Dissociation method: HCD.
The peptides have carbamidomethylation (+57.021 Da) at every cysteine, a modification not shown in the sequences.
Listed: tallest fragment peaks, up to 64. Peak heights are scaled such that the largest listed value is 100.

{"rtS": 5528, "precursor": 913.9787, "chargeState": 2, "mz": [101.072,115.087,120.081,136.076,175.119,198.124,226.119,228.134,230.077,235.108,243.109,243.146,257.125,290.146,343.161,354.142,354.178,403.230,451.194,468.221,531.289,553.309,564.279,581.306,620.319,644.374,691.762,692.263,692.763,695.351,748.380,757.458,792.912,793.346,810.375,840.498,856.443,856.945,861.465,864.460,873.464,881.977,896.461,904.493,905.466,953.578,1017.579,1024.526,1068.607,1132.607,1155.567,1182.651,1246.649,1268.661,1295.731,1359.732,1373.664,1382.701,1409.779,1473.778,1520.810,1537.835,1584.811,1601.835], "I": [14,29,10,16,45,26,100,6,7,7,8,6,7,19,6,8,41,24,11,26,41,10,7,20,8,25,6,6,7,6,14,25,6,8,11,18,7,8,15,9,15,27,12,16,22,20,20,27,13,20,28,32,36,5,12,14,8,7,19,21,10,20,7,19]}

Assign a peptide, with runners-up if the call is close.
PQQNLNDLM(+15.99)LLQLDR - almost certain, 99%

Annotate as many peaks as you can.
175.119,y1
290.146,y2
403.230,y3
531.289,y4
644.374,y5
757.458,y6
904.493,y7
1017.579,y8
1132.607,y9
1246.649,y10
1359.732,y11
1473.778,y12
1601.835,y13
226.119,b2
354.178,b3
468.221,b4
581.306,b5
695.351,b6
810.375,b7
840.498,y7-CH4SO
953.578,y8-CH4SO
1068.607,y9-CH4SO
1182.651,y10-CH4SO
1295.731,y11-CH4SO
1409.779,y12-CH4SO
1537.835,y13-CH4SO
1584.811,y13-NH3
792.912,y13-NH3^2
856.443,y14-H2O^2
451.194,b4-NH3
564.279,b5-NH3
793.346,b7-NH3
198.124,a2
553.309,a5
881.977,precursor-CH4SO^2
905.466,precursor-NH3^2
228.134,internal-NL
230.077,internal-ND
243.109,internal-QN
257.125,internal-QQ
343.161,internal-LND
101.072,immonium Q
856.945,y14-H2O^2 13C